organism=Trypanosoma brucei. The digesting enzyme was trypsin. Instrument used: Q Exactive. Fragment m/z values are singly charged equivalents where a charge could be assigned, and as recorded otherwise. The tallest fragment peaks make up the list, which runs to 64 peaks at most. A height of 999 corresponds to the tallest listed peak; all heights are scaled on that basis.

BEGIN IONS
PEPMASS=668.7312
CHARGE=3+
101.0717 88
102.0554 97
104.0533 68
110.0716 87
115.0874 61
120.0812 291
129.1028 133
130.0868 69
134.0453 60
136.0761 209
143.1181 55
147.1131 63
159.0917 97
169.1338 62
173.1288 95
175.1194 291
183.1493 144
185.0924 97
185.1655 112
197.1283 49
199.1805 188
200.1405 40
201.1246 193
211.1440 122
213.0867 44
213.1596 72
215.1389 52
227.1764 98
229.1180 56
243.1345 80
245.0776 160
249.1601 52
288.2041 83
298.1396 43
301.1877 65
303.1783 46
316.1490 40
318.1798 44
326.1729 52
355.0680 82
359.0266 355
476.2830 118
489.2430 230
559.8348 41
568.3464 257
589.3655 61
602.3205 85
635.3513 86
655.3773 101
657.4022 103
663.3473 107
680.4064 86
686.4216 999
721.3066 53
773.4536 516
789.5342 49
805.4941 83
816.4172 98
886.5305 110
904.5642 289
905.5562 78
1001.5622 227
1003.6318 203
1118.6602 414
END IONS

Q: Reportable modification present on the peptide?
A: No, none.

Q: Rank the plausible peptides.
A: {"DPLLRPIVVDISPLTSLR": "very high, 99%"}

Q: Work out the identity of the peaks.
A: 173.1288 int(IS-CO), 175.1194 y(1), 183.1493 int(PL-CO), 185.0924 a(2), 185.1655 int(IV-CO), 197.1283 int(LT-H2O), 199.1805 int(LL-CO), 201.1246 int(IS), 211.1440 int(PL), 213.0867 b(2), 213.1596 int(IV), 215.1389 int(LT), 227.1764 int(LL), 229.1180 int(DI), 288.2041 y(2), 298.1396 int(DIS-H2O), 316.1490 int(DIS), 326.1729 b(3), 476.2830 y(4), 559.8348 b(10)++, 589.3655 y(5), 686.4216 y(6), 773.4536 y(7), 805.4941 b(7), 886.5305 y(8), 904.5642 b(8), 1001.5622 y(9), 1003.6318 b(9), 1118.6602 b(10)

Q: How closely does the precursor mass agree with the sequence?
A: theoretical_mz=668.7332; error=-3.1 ppm.

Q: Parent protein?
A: Uncharacterized protein (Tb04.1H19.720, Q584F0), residues 230 to 247.

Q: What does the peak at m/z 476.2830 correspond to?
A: The identity of the m/z 476.2830 peak is y(4): the last 4 residues (TSLR), charge 1+.